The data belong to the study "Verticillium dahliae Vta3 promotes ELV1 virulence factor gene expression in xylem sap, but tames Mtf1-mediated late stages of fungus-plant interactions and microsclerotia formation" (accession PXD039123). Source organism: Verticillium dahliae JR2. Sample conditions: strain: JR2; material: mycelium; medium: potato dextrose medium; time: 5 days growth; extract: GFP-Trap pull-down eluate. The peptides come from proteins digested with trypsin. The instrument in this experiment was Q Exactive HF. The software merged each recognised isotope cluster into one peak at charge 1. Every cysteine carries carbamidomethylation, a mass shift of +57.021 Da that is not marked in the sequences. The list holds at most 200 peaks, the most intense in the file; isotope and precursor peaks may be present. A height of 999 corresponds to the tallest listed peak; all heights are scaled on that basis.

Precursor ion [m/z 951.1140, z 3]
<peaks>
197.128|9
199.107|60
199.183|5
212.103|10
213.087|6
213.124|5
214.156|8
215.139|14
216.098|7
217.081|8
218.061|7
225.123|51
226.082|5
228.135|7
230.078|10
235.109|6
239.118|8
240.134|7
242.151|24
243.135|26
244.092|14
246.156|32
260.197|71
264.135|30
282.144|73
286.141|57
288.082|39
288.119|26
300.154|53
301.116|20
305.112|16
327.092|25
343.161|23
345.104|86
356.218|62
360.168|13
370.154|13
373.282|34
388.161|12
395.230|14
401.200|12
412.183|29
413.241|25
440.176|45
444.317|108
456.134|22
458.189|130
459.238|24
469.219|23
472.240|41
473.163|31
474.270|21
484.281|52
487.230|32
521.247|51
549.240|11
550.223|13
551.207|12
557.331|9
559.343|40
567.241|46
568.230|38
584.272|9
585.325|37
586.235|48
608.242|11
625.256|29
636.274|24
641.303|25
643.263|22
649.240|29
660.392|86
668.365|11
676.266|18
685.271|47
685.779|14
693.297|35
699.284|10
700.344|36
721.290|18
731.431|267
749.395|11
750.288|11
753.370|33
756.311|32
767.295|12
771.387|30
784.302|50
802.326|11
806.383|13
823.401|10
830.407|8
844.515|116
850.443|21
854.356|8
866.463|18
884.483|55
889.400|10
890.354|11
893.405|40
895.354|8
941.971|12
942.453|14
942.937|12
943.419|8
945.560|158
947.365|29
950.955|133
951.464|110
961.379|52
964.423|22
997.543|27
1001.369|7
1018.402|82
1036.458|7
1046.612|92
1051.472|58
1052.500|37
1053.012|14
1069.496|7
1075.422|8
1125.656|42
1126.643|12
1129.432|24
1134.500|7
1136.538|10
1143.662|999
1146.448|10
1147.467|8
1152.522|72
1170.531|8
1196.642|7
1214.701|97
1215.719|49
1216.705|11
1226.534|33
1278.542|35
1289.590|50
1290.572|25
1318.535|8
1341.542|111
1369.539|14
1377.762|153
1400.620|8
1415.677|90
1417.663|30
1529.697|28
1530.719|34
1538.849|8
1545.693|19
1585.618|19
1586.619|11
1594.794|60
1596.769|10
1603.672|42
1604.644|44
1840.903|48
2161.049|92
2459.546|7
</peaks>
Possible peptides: unidentified
Precursor neutral mass: 2850.320 Da